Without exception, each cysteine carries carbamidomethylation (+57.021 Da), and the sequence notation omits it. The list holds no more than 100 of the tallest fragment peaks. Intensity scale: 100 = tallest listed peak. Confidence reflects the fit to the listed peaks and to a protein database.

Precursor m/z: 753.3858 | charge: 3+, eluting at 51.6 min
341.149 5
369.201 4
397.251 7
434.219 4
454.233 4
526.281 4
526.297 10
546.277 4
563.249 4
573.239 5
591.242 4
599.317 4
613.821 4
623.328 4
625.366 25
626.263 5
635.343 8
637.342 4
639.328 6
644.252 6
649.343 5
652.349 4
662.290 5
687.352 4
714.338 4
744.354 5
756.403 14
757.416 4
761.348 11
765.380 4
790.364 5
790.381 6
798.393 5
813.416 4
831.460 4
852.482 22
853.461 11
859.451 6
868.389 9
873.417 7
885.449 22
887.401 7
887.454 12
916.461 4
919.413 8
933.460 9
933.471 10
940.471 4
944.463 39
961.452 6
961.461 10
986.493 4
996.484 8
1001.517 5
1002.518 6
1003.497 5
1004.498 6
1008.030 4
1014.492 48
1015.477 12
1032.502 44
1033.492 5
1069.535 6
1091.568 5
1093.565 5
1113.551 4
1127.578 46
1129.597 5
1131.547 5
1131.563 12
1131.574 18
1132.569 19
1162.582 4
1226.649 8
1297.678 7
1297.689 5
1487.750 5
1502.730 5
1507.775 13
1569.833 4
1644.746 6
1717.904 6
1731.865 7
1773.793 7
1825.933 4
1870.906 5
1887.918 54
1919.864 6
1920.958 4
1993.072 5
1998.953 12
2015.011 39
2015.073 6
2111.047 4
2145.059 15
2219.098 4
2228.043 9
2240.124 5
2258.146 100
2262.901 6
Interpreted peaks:
397.251: y3+
434.219: y7-H2O++
526.297: y4+
591.242: internal PENSY
613.821: y10++
625.366: y5+
649.343: y11++
687.352: b12++
756.403: y6+
765.380: y13-H2O++
798.393: b7+
885.449: y7+
933.471: a8+
944.463: y16++
961.461: b8+
996.484: y8-H2O+
1004.498: a9+
1014.492: y8+
1015.477: b9-NH3+
1032.502: b9+
1113.551: b10-H2O+
1127.578: y9+
1131.563: b10+
1226.649: y10+
1297.678: y11+
1502.730: b13+
1870.906: y16-NH3+
1887.918: y16+
1998.953: b17+
2145.059: y18+
2258.146: precursor+
Call: IEKPENSYAVLEEMVEHIK 99%
Modifications: none; Precursor error: +2.4 ppm; Backbone bonds with an ion: 13 of 18; Order not fixed by the main ion series: E2-K3, P4-S7, I18-K19

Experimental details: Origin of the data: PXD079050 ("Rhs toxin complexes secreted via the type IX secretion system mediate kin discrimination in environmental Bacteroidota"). Taxonomy: Chryseobacterium nematophagum. Proteolytic enzyme: trypsin. The experiment used timsTOF HT as its mass spectrometer.